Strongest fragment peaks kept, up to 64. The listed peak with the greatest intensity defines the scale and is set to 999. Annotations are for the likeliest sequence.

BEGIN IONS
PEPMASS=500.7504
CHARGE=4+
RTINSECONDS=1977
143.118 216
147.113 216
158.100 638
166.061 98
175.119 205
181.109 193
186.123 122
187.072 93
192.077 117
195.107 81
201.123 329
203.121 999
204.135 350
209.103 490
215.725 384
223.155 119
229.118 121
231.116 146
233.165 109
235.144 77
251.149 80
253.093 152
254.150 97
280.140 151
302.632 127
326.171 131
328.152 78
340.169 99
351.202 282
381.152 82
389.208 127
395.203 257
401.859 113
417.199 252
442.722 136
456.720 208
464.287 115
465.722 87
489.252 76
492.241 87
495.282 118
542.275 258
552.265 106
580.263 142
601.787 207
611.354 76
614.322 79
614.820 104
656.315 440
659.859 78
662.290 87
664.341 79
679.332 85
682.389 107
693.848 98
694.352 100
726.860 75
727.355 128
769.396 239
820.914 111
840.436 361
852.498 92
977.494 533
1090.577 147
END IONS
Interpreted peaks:
  175.119 y1
  203.121 a2
  231.116 b2
  381.152 int QDH
  395.203 y3
  489.252 y8++
  542.275 y4
  614.322 y10++
  614.820 y10++ M+1
  656.315 y5
  726.860 y12-H2O++
  727.355 y12-NH3++
  769.396 y6
  820.914 y14++
  840.436 y7
  977.494 y8
  1090.577 y9
Sequence: MVEGIQDHIHALNFGYR, 0.99
Calculated mass: 1998.9734 Da | Error: -0.5 ppm | Explained intensity: 36% | Protein: thioredoxin-disulfide reductase (NADPH) (EmuJ_000222300, A0A087W1F1) | Residues: 160-176 | Species: Echinococcus multilocularis | Measured neutral mass: 1998.972 Da | Residues whose order the peaks leave open: M1-V2, G4-D7, G15-Y16
Likely interfering peptide: AHAHYVVTEHGIAFLFGK [z=4] - y1 147.113, y2 204.135, b2 209.103, b3 280.140, y3 351.202, b4 417.199, y4 464.287, b5 580.263, y5 611.354, b6 679.332, y6 682.389, y8 852.498

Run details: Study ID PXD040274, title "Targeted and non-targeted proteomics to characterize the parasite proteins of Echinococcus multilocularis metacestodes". Organism(s): Echinococcus multilocularis. Recorded for this sample: material: metacestode vesicle tissue; method: nanoLC C18, Q Exactive, data-dependent label-free. Cleavage enzyme: trypsin. The fragmentation method was HCD.